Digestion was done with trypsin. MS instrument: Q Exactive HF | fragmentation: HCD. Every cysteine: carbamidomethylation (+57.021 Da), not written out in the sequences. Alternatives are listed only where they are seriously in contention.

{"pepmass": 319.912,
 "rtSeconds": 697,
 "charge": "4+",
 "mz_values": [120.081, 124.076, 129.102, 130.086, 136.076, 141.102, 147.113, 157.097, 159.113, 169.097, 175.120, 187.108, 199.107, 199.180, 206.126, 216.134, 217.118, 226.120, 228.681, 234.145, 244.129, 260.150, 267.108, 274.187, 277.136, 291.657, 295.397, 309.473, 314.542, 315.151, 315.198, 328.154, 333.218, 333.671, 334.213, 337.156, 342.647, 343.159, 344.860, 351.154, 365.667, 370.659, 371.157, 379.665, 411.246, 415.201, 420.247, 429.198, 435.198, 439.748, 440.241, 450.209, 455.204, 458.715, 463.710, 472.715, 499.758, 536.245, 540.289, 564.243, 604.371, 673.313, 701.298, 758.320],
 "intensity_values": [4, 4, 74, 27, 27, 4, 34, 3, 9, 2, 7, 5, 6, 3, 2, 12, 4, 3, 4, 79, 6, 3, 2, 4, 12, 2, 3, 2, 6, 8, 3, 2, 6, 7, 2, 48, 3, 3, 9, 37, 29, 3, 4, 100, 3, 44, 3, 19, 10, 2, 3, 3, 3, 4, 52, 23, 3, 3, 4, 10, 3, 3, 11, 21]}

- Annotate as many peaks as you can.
  b6++	379.665
y2+	234.145
y1-H2O+	129.102
b8-H2O++	463.710
b5++	351.154
y1+	147.113
y1-NH3+	130.086
imm. Y	136.076
b8++	472.715
b6+	758.320
b7++	429.198
y2-H2O+	216.134
b5+	701.298
b3+	435.198
b4+	564.243
internal-VS-CO	159.113
internal-GVS	244.129
internal-VS	187.108
y2-NH3+	217.118
internal-GVS-H2O	226.120
a4+	536.245
b6-H2O++	370.659
internal-GV	157.097
y4+	420.247
internal-VS-H2O	169.097
internal-EH	267.108

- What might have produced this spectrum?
  1. YRDEHGVSVSK: high

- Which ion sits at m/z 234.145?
  m/z 234.145 represents y2+, namely the last 2 residues (SK), charge 1+.

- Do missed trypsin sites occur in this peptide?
  missed=1; after R2.

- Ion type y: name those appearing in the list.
  y1, y2 and y4.

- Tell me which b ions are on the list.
  b3, b4, b5, b6, b7 and b8.